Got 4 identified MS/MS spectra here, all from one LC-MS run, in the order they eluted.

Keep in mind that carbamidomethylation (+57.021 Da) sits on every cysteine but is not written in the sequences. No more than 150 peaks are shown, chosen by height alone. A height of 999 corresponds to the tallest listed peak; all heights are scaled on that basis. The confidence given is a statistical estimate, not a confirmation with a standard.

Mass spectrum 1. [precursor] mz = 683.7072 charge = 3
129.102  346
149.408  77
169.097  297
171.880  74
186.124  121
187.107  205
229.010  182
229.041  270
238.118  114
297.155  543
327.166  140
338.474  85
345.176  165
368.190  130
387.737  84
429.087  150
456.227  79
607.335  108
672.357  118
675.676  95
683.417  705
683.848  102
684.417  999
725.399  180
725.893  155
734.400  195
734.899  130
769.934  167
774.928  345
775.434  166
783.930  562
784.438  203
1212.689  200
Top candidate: KAKDQTKAQAAAPASVPAQAP
Est. probability: 90%
Explained intensity: 46%; Bonds covered: 5 of 20; Protein's organism: Homo sapiens
Marked peaks:
783.930,b16²⁺
297.155,y3-H2O
774.928,b16-H2O²⁺
169.097,y2-H2O
187.107,y2
784.438,b16²⁺ 13C
1212.689,b12
734.400,b15²⁺
725.399,b15-H2O²⁺
775.434,b16-H2O²⁺ 13C
327.166,APAS internal
734.899,b15²⁺ 13C
368.190,y4-H2O
672.357,b6

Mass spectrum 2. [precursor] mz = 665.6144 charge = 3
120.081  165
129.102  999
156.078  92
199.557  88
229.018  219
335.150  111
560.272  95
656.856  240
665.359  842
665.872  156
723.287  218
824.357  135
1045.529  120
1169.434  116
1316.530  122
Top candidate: KCFDKFCANTCVECR
Est. probability: 90%
Explained intensity: 20%; Bonds covered: 4 of 14; Protein's organism: Homo sapiens
Marked peaks:
723.287,y5
120.081,Imm-F
1316.530,y10
1169.434,y9
335.150,y2

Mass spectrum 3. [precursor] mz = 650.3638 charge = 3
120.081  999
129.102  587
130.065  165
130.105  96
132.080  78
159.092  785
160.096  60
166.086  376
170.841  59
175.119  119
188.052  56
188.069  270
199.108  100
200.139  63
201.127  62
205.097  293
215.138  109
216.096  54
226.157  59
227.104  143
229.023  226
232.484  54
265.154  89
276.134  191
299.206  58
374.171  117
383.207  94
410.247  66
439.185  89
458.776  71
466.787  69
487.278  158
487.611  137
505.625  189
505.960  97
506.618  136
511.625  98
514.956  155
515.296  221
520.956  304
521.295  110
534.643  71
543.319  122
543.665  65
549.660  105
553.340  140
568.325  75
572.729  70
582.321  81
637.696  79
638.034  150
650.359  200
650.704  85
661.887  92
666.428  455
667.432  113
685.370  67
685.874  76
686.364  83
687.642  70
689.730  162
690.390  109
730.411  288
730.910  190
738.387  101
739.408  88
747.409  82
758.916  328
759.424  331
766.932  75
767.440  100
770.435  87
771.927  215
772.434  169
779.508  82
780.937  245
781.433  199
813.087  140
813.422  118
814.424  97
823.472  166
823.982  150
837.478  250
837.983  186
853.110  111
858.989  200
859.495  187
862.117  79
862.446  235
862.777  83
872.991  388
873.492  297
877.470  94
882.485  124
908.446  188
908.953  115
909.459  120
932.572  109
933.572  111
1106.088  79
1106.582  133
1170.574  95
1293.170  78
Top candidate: (ac)-AARVLIIGSGGREHTLAW
Est. probability: 90%
Explained intensity: 30%; Bonds covered: 8 of 17; Protein's organism: Homo sapiens
Marked peaks:
159.092,Imm-W
666.428,b6
872.991,b17²⁺
873.492,b17²⁺ 13C
205.097,y1
730.411,b14²⁺
837.478,b16²⁺
780.937,b15²⁺
771.927,b15-H2O²⁺
650.359,p³⁺
781.433,b15²⁺ 13C
276.134,y2
730.910,b14²⁺ 13C
837.983,b16²⁺ 13C
772.434,b15-H2O²⁺ 13C
553.340,b5
667.432,b6 13C
1170.574,y11
661.887,b13²⁺
779.508,b7
160.096,Imm-W 13C

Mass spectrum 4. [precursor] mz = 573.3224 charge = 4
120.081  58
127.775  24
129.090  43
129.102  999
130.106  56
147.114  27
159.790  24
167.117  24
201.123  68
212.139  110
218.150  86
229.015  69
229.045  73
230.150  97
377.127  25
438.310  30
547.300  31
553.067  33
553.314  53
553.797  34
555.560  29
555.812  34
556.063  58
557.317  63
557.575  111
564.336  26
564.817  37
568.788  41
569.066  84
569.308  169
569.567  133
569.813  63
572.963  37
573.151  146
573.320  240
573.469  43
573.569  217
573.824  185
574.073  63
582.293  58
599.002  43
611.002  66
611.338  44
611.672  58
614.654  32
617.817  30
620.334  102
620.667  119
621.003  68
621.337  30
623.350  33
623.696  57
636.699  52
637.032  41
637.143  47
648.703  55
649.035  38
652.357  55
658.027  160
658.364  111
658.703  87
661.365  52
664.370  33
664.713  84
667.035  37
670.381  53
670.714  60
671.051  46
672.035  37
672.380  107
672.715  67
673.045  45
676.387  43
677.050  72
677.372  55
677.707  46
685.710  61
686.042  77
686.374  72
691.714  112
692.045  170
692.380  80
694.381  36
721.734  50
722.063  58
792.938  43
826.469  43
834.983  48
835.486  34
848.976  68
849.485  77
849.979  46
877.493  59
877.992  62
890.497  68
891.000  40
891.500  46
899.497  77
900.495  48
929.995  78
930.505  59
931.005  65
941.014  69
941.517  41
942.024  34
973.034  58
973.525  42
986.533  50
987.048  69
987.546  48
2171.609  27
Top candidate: KM(ox)FGIDRDAIAQAVRGLITKA
Est. probability: 90%
Explained intensity: 35%; Bonds covered: 8 of 20; Protein's organism: Homo sapiens
Marked peaks:
573.320,p⁴⁺
573.569,p⁴⁺ 13C
573.824,p⁴⁺ 13C2
692.045,b19³⁺ 13C
658.027,b18³⁺
620.667,b17³⁺ 13C
691.714,b19³⁺
658.364,b18³⁺ 13C
212.139,b2-CH4SO
672.380,y19³⁺
620.334,b17³⁺
658.703,b18³⁺ 13C2
218.150,y2
569.066,p-NH3⁴⁺
692.380,b19³⁺ 13C2
929.995,b17²⁺
849.485,y16²⁺
201.123,y2-NH3
621.003,b17³⁺ 13C2
672.715,y19³⁺ 13C
557.317,p-CH4SO⁴⁺
574.073,p⁴⁺ 13C3
582.293,b10²⁺
120.081,Imm-F
986.533,b18²⁺
673.045,y19³⁺ 13C2
623.350,y18³⁺
617.817,b11²⁺
621.337,b17³⁺ 13C3
564.336,y11²⁺

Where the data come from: Species sampled: Homo sapiens. Conditions of this sample: material: frontal cortex; clinical group: Alzheimer's disease. Digestion was done with Lys-N. Setup: Orbitrap Eclipse, HCD.